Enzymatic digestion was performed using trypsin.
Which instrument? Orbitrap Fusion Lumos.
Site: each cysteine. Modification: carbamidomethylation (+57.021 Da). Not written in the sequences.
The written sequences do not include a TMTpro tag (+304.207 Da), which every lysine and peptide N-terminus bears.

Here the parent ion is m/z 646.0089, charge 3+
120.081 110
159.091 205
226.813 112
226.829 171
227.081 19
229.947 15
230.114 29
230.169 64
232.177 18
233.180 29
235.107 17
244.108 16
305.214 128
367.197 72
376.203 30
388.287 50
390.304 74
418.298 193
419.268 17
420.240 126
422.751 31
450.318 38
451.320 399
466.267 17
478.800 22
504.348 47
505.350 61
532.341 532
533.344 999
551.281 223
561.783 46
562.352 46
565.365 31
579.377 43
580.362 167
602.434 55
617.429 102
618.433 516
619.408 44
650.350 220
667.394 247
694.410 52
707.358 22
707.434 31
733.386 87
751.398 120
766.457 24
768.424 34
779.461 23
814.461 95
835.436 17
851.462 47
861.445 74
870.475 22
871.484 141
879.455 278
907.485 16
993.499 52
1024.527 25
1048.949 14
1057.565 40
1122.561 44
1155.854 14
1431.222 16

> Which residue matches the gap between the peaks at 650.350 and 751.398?
The gap equals 101.048 and corresponds to threonine (T), which has a residue mass of 101.048.

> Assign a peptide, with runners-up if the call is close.
N[Deamidated]MVTQWGFSEK
ID confidence: 0.99

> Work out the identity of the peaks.
y1 451.320
b5 879.455
y3 667.394
b2 551.281
b3 650.350
immonium W 159.091
y2 580.362
y5 871.484
tag ion 305.214
b1 420.240
b4 751.398
immonium F 120.081
y4 814.461
b4-H2O 733.386
b5-H2O 861.445
a5 851.462
y2-H2O 562.352
b7 1122.561
y6 1057.565

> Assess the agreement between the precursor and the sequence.
Calculated m/z: 646.0092; error: -0.4 ppm.

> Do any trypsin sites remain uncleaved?
It has none.

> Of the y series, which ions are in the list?
y1, y2, y3, y4, y5 and y6.